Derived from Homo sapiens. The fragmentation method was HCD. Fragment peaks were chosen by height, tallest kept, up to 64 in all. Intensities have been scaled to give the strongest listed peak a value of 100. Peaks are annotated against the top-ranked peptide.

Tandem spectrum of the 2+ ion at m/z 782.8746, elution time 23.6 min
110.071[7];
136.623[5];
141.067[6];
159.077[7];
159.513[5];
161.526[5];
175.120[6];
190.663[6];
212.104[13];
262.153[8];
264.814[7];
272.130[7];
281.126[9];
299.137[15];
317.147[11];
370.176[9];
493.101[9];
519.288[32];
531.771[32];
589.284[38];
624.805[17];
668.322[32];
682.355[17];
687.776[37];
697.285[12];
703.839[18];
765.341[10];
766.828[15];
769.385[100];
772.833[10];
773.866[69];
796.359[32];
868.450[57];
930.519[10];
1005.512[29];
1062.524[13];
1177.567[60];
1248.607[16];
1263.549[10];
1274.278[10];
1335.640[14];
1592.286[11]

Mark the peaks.
175.120 -> y1 +R, 262.153 -> y2 +S, 519.288 -> y5 +SAV, 682.355 -> y6 +Y, 769.385 -> y7 +S, 868.450 -> y8 +V, 1005.512 -> y9 +H, 1062.524 -> y10 +G, 531.771 -> y10++, 1177.567 -> y11 +N(+0.98), 589.284 -> y11++, 1248.607 -> y12 +A, 624.805 -> y12++, 1335.640 -> y13 +S, 668.322 -> y13++, 703.839 -> y14++ +A, 159.077 -> b2 +AS, 317.147 -> b4 +AS, 697.285 -> b8, 796.359 -> b9 +V, 141.067 -> b2-H2O, 212.104 -> b3-H2O, 299.137 -> b4-H2O, 370.176 -> b5-H2O, 773.866 -> parent-H2O++, 110.071 -> imm(H)

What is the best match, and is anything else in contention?
ASASAN(+0.98)GHVSYSAVSR, high